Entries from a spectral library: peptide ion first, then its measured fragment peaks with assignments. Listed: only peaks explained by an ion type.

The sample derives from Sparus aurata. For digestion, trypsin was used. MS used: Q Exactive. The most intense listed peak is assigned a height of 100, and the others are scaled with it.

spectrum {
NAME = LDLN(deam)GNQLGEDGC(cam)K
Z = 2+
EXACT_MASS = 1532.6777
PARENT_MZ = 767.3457
(129.101 60) y1-H2O
(130.085 21) y1-NH3
(133.042 17) imm. C(cam)
(147.112 45) y1
(201.122 57) a2
(229.117 67) b2
(307.142 10) y2
(364.162 30) y3
(415.154 18) internal N(deam)GNQ
(479.187 29) y4
(596.744 10) y11 2+
(608.230 18) y5
(653.286 23) y12 2+
(665.252 100) y6
(778.334 66) y7
(889.360 17) y8-NH3
(1020.430 22) y9
(1077.453 27) y10
(1170.519 10) b11
(1192.483 74) y11
(1305.556 15) y12
}
How sure: 0.99

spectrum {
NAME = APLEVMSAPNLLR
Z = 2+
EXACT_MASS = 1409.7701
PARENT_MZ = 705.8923
(141.102 57) a2
(169.097 72) b2
(340.184 34) internal PLE
(411.222 45) b4
(612.386 34) y5
(770.452 75) y7
(901.487 100) y8
(1000.558 47) y9
(1129.594 49) y10
}
How sure: 0.99

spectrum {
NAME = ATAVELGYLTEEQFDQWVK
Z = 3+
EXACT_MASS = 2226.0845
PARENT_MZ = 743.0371
(155.081 66) b2-H2O
(159.091 55) imm. W
(171.112 64) internal AV
(173.091 52) b2
(193.096 20) internal GY-CO
(197.128 25) internal LT-H2O
(201.122 29) internal VE-CO
(203.101 18) internal TE-CO
(213.086 15) internal TE-H2O
(215.138 31) internal LT
(221.091 16) internal GY
(226.117 100) b3-H2O
(229.117 29) internal VE
(231.096 40) internal TE
(240.096 22) internal EQ-H2O
(241.081 18) internal EE-H2O
(243.133 16) internal EL
(244.092 21) internal DQ
(244.128 30) b3
(246.180 35) y2
(258.107 15) internal EQ
(259.091 17) internal EE
(300.154 37) internal AVE
(315.201 28) a4
(325.185 17) b4-H2O
(334.174 25) internal LGY
(343.196 19) b4
(391.159 30) internal QFD
(430.170 17) internal DQW
(432.260 38) y3
(435.221 21) internal GYLT
(472.237 17) b5
(543.290 28) y4-NH3
(560.317 41) y4
(642.342 23) b7
(675.342 68) y5
(787.396 18) b8-H2O
(805.404 27) b8
(822.410 99) y6
(933.445 28) y7-NH3
(950.468 51) y7
(1079.510 63) y8
(1208.553 42) y9
(1309.599 58) y10
(1422.683 19) y11
}
How sure: 0.99

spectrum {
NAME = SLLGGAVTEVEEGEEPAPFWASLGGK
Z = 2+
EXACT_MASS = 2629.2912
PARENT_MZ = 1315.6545
(201.122 19) b2
(204.133 9) y2
(228.132 11) internal LGG
(245.127 7) internal PF
(261.153 29) y3
(285.154 10) internal GGAV
(299.169 9) internal LGGA
(314.205 6) b3
(374.237 21) y4
(410.236 29) b5-H2O
(431.206 7) internal PFW
(461.267 53) y5
(471.290 15) a6
(481.272 42) b6-H2O
(499.282 28) b6
(502.243 8) internal APFW
(532.304 37) y6
(570.356 11) a7
(580.341 14) b7-H2O
(598.353 23) b7
(670.329 10) internal PAPFWA
(681.389 10) b8-H2O
(699.401 7) b8
(718.382 39) y7
(810.425 18) b9-H2O
(828.437 17) b9
(927.506 12) b10
(962.502 94) y9
(1033.541 10) y10
(1130.591 100) y11
(1241.620 9) y12-H2O
(1259.636 23) y12
(1371.659 7) b14
(1388.669 13) y13
(1445.694 53) y14
(1556.720 8) y15-H2O
(1574.732 26) y15
(1668.786 8) b17
(1685.771 12) y16-H2O
(1703.778 34) y16
(1802.845 27) y17
(1931.899 18) y18
(2032.936 38) y19
}
How sure: 0.99

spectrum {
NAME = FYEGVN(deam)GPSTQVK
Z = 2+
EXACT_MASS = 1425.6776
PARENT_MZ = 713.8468
(101.071 18) imm. Q
(102.055 9) imm. E
(120.080 87) imm. F
(129.102 20) y1-H2O
(130.086 10) y1-NH3
(136.075 66) imm. Y
(147.112 22) y1
(187.071 9) internal EG
(228.133 7) internal QV
(230.113 7) internal TQ
(265.117 7) internal YE-CO
(283.143 100) a2
(293.111 11) internal YE
(311.137 28) b2
(350.134 10) internal YEG
(374.238 6) y3
(422.167 5) b3-H2O
(440.178 11) b3
(475.286 7) y4
(497.201 7) b4
(659.368 19) y6
(716.390 37) y7
(813.404 6) y8-H2O
(831.416 69) y8
(930.481 8) y9
(987.506 25) y10
(1098.536 6) y11-H2O
(1099.536 7) y11-H2O isotope
(1116.547 22) y11
}
How sure: 0.99